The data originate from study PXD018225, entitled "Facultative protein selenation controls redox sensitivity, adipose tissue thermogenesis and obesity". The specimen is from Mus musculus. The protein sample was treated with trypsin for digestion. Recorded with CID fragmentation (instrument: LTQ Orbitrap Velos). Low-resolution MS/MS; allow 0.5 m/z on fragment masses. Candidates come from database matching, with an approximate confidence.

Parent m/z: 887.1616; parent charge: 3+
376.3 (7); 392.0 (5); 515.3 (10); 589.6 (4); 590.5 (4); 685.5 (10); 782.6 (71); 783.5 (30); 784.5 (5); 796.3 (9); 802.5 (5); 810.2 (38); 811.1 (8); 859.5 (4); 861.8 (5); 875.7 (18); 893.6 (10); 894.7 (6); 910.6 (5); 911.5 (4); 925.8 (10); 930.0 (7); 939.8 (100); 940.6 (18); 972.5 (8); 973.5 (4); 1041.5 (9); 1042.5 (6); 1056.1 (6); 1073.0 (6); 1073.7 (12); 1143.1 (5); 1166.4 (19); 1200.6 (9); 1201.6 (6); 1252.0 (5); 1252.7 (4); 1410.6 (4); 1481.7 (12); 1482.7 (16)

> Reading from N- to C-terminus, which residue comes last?
K (lysine).

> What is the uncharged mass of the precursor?
2658.463 Da, i.e. (m/z − 1.00728) × 3.

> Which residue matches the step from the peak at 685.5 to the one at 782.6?
Subtraction gives 97.1, which matches the residue mass of proline (P) (97.1).

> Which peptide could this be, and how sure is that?
(+229.16)-LGDGMVGLC(+125.05)PLAHMQPPLVK(+229.16), 0.99

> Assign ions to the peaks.
376.3 → y1
392.0 → y5 2+
515.3 → b3
685.5 → y4
782.6 → y5
783.5 → y5 13C
802.5 → b6
810.2 → b13 2+
859.5 → b7
875.7 → b14 2+
893.6 → y6-NH3
894.7 → y6-NH3 13C
910.6 → y6
911.5 → y6 13C
930.0 → y14 2+
939.8 → b15 2+
972.5 → b8
973.5 → b8 13C
1041.5 → y7
1042.5 → y7 13C
1073.0 → y17 2+
1200.6 → b9
1201.6 → b9 13C
1410.6 → b11
1481.7 → b12